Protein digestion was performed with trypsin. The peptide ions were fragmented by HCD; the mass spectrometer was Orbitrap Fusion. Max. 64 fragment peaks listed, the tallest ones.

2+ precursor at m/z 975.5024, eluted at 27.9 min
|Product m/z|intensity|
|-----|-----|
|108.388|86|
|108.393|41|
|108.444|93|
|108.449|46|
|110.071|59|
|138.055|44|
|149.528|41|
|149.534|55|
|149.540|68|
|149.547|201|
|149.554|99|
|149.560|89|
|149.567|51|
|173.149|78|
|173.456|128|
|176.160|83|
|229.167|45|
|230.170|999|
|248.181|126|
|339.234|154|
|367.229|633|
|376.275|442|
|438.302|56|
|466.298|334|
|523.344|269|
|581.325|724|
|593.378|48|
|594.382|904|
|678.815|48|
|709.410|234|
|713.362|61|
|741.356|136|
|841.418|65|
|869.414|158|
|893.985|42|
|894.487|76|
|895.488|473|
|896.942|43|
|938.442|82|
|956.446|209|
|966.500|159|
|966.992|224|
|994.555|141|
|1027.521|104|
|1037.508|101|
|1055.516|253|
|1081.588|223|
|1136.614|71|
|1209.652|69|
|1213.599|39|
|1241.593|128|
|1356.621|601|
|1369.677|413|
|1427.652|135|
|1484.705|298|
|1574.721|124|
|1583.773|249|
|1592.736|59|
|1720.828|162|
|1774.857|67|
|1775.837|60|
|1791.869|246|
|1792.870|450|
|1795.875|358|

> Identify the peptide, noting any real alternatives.
[TMT6plex]-HVDC[Carbamidomethyl]QSVWDAFK[TMT6plex], very strong, 99%

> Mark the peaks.
- H immonium, 110.071
- cleaved tag, 230.170
- a1, 339.234
- b1, 367.229
- y1, 376.275
- a2, 438.302
- b2, 466.298
- y2, 523.344
- b3, 581.325
- y3, 594.382
- b9++, 678.815
- y4, 709.410
- a4, 713.362
- b4, 741.356
- a5, 841.418
- b5, 869.414
- y5, 895.488
- b6-H2O, 938.442
- b6, 956.446
- prec-H2O++, 966.500
- prec-NH3++, 966.992
- y6, 994.555
- a7, 1027.521
- b7-H2O, 1037.508
- b7, 1055.516
- y7, 1081.588
- y8, 1209.652
- a8, 1213.599
- b8, 1241.593
- b9, 1356.621
- y9, 1369.677
- b10, 1427.652
- y10, 1484.705
- b11, 1574.721
- y11, 1583.773